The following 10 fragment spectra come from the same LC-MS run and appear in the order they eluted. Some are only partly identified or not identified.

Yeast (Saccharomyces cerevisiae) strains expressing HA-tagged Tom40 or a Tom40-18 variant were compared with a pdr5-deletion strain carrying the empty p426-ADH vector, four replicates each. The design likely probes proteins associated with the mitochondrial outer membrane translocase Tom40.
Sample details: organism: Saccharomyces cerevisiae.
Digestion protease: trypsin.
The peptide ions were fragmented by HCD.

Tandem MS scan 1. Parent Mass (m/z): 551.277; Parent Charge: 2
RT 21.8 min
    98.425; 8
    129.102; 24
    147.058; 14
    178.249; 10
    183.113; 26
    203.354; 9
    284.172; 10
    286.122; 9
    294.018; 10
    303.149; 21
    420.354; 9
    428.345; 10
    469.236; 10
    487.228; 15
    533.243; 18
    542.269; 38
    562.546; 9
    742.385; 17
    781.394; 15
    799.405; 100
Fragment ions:
129.102,y1-H2O+
147.058,a1+
284.172,y2+
286.122,b2-NH3+
303.149,b2+
542.269,y5+
742.385,y7+
781.394,y8-H2O+
799.405,y8+
Leading candidate: C[+71.0371]KGTVGNSHK
Assignment confidence: 0.90
Close rivals: none

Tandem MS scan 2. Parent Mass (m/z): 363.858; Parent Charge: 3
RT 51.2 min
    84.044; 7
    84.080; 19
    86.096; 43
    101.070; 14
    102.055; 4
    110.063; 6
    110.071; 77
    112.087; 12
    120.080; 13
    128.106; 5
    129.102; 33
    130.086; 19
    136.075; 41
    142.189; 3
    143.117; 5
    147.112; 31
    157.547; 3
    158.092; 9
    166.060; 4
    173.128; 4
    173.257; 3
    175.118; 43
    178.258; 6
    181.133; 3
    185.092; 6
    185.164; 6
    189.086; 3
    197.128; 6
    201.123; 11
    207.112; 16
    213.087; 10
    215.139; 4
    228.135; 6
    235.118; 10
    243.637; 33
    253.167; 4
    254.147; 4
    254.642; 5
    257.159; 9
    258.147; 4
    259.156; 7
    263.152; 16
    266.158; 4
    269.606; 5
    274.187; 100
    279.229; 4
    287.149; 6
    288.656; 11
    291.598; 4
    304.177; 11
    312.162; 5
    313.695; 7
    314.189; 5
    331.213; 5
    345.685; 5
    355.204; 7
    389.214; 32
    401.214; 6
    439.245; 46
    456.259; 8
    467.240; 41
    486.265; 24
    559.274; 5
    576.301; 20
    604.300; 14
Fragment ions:
110.071,imm H
112.087,imm R-NH3
120.080,imm F
136.075,imm Y
158.092,y1-NH3+
175.118,y1+
185.092,internal PD-CO
213.087,internal PD
235.118,internal HP
243.637,y4++
257.159,y2-NH3+
274.187,y2+
287.149,b2-NH3+
304.177,b2+
312.162,y5++
389.214,y3+
439.245,a3+
467.240,b3+
486.265,y4+
576.301,a4+
604.300,b4+
Leading candidate: RFYHPDVR
Assignment confidence: 0.99
Close rivals: none
Mods: none
Matched intensity: 60%
Order not shown by the fragments: R1-F2

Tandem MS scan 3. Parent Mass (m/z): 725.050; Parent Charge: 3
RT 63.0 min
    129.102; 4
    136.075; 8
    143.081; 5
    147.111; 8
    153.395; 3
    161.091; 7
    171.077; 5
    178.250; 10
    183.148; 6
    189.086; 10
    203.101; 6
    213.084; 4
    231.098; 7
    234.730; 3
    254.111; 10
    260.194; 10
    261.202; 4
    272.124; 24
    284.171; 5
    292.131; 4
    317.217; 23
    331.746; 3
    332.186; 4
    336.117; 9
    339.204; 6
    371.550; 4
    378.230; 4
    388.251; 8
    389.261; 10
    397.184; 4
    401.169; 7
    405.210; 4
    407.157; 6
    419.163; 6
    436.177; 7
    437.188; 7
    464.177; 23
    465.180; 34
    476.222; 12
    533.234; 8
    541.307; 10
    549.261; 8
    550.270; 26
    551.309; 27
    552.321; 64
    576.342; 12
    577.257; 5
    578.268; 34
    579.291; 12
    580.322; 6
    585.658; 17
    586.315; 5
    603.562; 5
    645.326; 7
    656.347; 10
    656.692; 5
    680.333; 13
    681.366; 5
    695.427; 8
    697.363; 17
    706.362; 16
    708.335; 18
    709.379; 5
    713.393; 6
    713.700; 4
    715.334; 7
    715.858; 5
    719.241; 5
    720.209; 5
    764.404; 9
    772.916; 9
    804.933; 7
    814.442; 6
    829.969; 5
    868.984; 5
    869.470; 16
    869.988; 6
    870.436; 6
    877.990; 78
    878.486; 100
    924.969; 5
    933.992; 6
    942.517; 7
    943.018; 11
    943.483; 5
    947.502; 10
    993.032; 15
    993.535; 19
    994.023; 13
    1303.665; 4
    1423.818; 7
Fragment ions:
129.102,y1-H2O+
147.111,y1+
161.091,a2+
171.077,b2-H2O+
189.086,b2+
272.124,b3-H2O+
339.204,internal PIQ
401.169,b4-H2O+
586.315,y10-H2O++
695.427,y6+
764.404,y13-NH3++
772.916,y13++
868.984,y15-H2O++
869.470,y15-NH3++
877.990,y15++
878.486,y15++ iso1
933.992,y16-NH3++
942.517,y16++
943.018,y16++ iso1
947.502,y8+
993.032,y17++
993.535,y17++ iso1
1303.665,y11+
Leading candidate: STTEPIQLNNKHDLHLGQK
Assignment confidence: 0.90
Close rivals: none
Mods: none
Matched intensity: 36%
Order not shown by the fragments: S1-T2, P5-I6, Q7-L8, N9-K11, H12-D13, L14-Q18

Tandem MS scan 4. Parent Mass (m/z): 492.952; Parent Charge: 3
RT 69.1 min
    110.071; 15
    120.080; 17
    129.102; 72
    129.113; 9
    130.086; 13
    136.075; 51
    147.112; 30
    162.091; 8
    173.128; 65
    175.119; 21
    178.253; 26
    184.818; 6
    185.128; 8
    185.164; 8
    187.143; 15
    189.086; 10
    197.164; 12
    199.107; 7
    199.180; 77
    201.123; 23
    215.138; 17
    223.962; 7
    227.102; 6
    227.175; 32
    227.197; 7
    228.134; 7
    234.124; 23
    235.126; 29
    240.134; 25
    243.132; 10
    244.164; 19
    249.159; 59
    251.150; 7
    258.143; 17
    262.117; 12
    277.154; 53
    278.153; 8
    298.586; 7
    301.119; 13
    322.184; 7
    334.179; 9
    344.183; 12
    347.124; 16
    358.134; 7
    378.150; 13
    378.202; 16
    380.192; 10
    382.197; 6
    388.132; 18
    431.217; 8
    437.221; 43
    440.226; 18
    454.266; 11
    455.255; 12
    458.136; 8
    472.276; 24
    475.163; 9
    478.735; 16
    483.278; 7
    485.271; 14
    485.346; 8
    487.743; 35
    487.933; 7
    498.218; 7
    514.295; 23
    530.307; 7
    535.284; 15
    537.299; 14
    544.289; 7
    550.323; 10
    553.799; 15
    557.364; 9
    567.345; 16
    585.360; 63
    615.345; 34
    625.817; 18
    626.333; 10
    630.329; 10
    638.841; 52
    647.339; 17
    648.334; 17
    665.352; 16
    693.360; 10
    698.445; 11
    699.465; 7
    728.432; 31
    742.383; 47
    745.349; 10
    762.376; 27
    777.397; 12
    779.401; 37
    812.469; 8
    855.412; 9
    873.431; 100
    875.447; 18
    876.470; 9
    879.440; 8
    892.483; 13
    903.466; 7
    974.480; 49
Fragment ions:
120.080,imm F
129.102,y1-H2O+
130.086,y1-NH3+
147.112,y1+
454.266,b4-H2O+
455.255,b4-NH3+
472.276,b4+
537.299,y4+
557.364,a5+
567.345,b5-H2O+
585.360,b5+
647.339,y5-H2O+
648.334,y5-NH3+
665.352,y5+
698.445,b6+
762.376,y6-NH3+
779.401,y6+
875.447,y7-NH3+
892.483,y7+
Leading candidate: KLETLINQDFKK
Assignment confidence: 0.98
Close rivals: none
Mods: none
Matched intensity: 22%
Order not shown by the fragments: K1-T4, D9-K11
Likely co-fragmented peptide: TVGIGGLHPDNIQR [z=3] - y1+ 175.119, b2+ 201.123, b3+ 258.143, b6+ 485.271, y6+ 742.383, y7+ 879.440

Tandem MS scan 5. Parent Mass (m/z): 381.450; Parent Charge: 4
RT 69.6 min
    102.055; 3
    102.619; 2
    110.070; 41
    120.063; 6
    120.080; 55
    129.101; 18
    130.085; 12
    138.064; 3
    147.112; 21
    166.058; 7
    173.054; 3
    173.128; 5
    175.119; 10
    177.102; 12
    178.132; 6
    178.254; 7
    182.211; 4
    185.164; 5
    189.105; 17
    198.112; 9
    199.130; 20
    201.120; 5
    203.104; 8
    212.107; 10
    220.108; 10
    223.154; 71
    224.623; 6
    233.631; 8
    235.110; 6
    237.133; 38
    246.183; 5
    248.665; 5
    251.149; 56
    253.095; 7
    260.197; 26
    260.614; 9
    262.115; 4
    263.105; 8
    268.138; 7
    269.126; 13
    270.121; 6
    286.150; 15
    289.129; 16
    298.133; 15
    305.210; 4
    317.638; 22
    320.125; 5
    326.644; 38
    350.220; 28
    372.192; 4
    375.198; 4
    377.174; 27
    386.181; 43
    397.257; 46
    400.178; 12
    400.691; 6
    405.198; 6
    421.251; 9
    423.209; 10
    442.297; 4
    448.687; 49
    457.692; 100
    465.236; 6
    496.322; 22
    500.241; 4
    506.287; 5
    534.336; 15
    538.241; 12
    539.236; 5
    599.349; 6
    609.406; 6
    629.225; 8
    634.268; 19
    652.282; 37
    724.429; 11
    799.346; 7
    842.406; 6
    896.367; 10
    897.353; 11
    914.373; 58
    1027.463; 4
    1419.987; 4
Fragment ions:
102.055,a1+
110.070,imm H
120.080,imm F
129.101,y1-H2O+
130.085,y1-NH3+
147.112,y1+
173.054,internal DG
199.130,y3++
203.104,b3-H2O++
212.107,b3++
223.154,internal HI-CO
235.110,internal FD-CO
237.133,internal VH
248.665,y4++
251.149,internal HI
253.095,internal HD
260.197,y2+
260.614,b4-H2O++
263.105,internal FD
268.138,b2-H2O+
269.126,b2-NH3+
286.150,b2+
289.129,b5-H2O++
298.133,b5++
305.210,y5++
317.638,b6-H2O++
320.125,internal GFD
326.644,b6++
350.220,internal LVH
397.257,y3+
400.178,b7++
405.198,b3-H2O+
423.209,b3+
448.687,b8-H2O++
457.692,b8++
496.322,y4+
538.241,b4+
609.406,y5+
634.268,b6-H2O+
652.282,b6+
724.429,y6+
799.346,b7+
896.367,b8-H2O+
897.353,b8-NH3+
914.373,b8+
1027.463,b9+
Leading candidate: ERHDGGFDLVHIK
Assignment confidence: 0.99
Close rivals: none
Mods: none
Matched intensity: 77%
Order not shown by the fragments: E1-R2

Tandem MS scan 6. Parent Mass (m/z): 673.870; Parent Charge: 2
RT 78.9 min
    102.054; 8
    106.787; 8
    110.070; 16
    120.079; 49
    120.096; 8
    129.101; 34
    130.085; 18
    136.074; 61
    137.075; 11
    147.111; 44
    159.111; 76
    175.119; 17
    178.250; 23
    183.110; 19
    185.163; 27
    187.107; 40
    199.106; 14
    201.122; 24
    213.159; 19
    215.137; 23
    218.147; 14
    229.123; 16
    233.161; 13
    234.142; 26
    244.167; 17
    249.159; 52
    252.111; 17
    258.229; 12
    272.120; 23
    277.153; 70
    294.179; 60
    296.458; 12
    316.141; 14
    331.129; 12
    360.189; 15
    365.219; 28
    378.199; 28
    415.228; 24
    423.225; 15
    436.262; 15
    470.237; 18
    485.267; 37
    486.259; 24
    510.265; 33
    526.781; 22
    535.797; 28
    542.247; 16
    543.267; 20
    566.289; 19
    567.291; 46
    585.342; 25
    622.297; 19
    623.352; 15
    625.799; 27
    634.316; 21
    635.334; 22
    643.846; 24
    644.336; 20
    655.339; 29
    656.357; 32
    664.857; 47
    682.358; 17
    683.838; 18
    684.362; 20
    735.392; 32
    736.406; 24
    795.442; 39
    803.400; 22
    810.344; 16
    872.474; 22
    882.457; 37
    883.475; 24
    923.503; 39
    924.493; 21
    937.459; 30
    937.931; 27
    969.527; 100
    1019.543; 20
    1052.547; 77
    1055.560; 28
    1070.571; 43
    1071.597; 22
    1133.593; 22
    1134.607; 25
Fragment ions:
129.101,y1-H2O+
130.085,y1-NH3+
136.074,imm Y
147.111,y1+
244.167,y2+
249.159,a2+
272.120,internal PSS
277.153,b2+
360.189,b3-H2O+
378.199,b3+
415.228,y4+
485.267,y10++
486.259,y5+
526.781,y11-H2O++
535.797,y11++
585.342,y6+
664.857,prec-H2O++
872.474,y9+
969.527,y10+
1052.547,y11-H2O+
1070.571,y11+
Leading candidate: YLTPSSLVAGNPK
Assignment confidence: 0.99
Close rivals: none
Mods: none
Matched intensity: 35%
Order not shown by the fragments: Y1-L2, S5-L7, G10-N11

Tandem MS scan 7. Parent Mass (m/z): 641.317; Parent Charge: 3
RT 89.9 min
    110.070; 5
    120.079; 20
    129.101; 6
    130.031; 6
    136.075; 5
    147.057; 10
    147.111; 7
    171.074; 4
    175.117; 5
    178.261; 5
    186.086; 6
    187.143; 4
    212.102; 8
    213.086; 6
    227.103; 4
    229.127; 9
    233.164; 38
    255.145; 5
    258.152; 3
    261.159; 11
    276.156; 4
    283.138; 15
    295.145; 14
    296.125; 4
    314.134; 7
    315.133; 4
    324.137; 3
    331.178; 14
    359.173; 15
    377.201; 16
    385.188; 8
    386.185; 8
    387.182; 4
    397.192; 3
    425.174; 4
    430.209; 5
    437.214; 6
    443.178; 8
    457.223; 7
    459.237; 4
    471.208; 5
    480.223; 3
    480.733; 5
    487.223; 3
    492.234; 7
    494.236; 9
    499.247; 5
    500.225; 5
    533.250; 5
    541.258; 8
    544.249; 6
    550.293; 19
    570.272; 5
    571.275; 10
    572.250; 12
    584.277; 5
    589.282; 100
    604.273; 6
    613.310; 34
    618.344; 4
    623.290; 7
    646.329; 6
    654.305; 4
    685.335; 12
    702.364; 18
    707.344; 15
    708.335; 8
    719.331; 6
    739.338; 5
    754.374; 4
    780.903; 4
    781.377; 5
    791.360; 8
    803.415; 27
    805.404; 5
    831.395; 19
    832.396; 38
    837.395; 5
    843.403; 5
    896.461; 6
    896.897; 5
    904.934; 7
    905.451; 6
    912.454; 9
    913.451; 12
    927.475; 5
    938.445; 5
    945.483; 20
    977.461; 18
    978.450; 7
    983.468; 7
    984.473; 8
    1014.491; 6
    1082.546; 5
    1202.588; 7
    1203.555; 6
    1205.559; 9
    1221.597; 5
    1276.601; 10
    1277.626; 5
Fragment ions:
110.070,imm H
120.079,imm F
129.101,y1-H2O+
147.111,y1+
213.086,internal PD
233.164,a2+
261.159,b2+
276.156,y2+
295.145,y5++
296.125,internal PDT-H2O
314.134,internal PDT
377.201,y3+
437.214,internal HADI
443.178,internal PDTE
480.223,y8-H2O++
492.234,y4+
533.250,internal FTFH
571.275,y5-H2O+
572.250,y5-NH3+
589.282,y5+
618.344,a5+
646.329,b5+
685.335,y6-NH3+
702.364,y6+
707.344,y12++
803.415,y7+
831.395,y14++
832.396,b7+
904.934,y15++
927.475,b8-H2O+
945.483,b8+
977.461,y8+
1205.559,y10+
1276.601,y11+
Leading candidate: LFTFHADIC[+71.0371]TLPDTEK
Assignment confidence: 0.90
Close rivals: none

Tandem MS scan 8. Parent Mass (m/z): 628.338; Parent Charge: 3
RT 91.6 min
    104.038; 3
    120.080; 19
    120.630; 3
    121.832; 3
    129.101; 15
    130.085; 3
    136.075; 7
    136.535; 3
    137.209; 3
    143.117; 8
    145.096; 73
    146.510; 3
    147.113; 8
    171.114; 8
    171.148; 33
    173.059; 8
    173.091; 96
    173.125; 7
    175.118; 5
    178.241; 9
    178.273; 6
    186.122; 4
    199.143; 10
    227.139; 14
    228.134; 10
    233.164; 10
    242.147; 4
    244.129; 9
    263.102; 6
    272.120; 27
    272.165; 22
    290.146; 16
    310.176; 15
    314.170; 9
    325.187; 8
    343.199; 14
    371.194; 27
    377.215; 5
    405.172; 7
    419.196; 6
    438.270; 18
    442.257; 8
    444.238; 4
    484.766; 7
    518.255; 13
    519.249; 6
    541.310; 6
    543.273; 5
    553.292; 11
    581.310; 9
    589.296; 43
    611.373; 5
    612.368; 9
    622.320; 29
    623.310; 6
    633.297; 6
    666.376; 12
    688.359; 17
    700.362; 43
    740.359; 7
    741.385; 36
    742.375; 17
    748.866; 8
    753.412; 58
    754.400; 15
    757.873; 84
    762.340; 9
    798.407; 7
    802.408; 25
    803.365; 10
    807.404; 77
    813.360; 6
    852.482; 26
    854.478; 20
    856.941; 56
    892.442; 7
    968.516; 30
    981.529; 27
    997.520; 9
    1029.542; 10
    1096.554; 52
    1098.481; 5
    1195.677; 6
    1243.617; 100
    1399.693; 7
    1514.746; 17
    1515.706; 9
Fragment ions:
175.118,y1+
290.146,y2+
371.194,b6++
405.172,y3+
484.766,b8++
518.255,y4+
541.310,b9++
589.296,y5+
688.359,y6+
741.385,b6+
798.407,y14-H2O++
802.408,y7+
807.404,y14++
854.478,b7+
968.516,b8+
1029.542,y9+
Leading candidate: IRNEDLLNLNVALDDR
Assignment confidence: 0.99
Close rivals: none
Mods: none
Matched intensity: 22%
Order not shown by the fragments: I1-R2, N3-L6

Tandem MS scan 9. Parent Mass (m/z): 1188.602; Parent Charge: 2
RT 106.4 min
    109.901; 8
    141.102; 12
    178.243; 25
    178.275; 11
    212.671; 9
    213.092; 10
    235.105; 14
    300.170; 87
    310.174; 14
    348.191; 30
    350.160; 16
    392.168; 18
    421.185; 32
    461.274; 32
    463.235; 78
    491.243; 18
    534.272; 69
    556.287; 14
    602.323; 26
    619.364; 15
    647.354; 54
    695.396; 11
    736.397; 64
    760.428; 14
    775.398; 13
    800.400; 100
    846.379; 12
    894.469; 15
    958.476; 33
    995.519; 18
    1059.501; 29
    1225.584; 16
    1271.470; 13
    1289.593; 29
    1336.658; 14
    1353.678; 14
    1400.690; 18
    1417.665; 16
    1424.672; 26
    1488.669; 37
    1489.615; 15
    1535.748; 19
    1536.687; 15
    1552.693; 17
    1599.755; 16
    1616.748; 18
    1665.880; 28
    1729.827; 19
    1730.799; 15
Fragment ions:
235.105,internal YA
300.170,b2+
310.174,y2+
348.191,internal YAI
421.185,internal WYA
461.274,internal YAIL
463.235,b3+
534.272,b4+
556.287,y4+
647.354,b5+
736.397,y6-CH4SO+
760.428,b6+
800.400,y6+
894.469,y8-CH4SO+
958.476,y8+
995.519,y9-CH4SO+
1059.501,y9+
1289.593,y11+
1417.665,y12+
1599.755,y14-NH3+
1616.748,y14+
1729.827,y15+
Leading candidate: LWYAILQAQTETGTPFM(+15.99)VYK
Assignment confidence: 0.99
Close rivals: none
Mods: oxidation on M17
Matched intensity: 64%
Order not shown by the fragments: L1-W2, Q7-A8, T10-E11, G13-T14, P15-F16, M17-V18, Y19-K20

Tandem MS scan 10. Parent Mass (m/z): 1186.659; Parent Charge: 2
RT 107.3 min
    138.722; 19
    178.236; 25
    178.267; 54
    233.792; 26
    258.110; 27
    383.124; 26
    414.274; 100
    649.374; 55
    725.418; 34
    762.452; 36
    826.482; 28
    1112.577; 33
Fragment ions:
414.274,y4+
649.374,b6+
725.418,y7+
762.452,b7+
826.482,y8+
Leading candidate: IALVHDIAESLVGDITPVDPIGK
Assignment confidence: 0.60
Close rivals: none